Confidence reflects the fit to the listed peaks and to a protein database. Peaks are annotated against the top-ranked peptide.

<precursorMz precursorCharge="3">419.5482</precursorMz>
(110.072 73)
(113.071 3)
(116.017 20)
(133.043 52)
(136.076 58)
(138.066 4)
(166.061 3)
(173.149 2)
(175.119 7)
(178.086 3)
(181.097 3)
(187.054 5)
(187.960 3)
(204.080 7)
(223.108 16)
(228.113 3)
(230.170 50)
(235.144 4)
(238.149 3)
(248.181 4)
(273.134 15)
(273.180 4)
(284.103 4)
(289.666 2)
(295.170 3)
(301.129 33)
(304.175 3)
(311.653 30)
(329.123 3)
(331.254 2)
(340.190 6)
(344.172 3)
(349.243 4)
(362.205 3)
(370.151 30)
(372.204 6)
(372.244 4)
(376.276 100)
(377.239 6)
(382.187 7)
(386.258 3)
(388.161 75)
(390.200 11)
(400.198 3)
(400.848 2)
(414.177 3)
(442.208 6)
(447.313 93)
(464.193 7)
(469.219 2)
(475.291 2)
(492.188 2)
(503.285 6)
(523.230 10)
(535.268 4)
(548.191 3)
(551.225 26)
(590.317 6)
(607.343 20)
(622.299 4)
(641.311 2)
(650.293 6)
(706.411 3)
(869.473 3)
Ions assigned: 110.072 [imm H], 133.043 [imm C(cam)], 136.076 [imm Y], 223.108 [a2], 230.170 [intact tag], 273.134 [internal YH-CO], 301.129 [internal YH], 304.175 [y3++], 370.151 [b3-H2O], 376.276 [y1], 388.161 [b3], 400.198 [internal HYV], 447.313 [y2], 464.193 [internal YHY], 523.230 [a4], 551.225 [b4], 590.317 [y3-NH3], 607.343 [y3], 622.299 [a5], 650.293 [b5], 706.411 [y4], 869.473 [y5]
Plausible peptides:
1. SYHYVC[Carbamidomethyl]AK[TMT6plex], 98%
Formula: C54[13C]4H86N13[15N]O15S
Calculated monoisotopic mass: 1255.6222 Da
Error: +0.4 ppm
Explained intensity: 77%
Bond coverage: 5 of 7
Order taken from the database: S1-H3

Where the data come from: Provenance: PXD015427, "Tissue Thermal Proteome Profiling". Sample origin: Rattus norvegicus. Enzyme: trypsin. Setup: Q Exactive, HCD.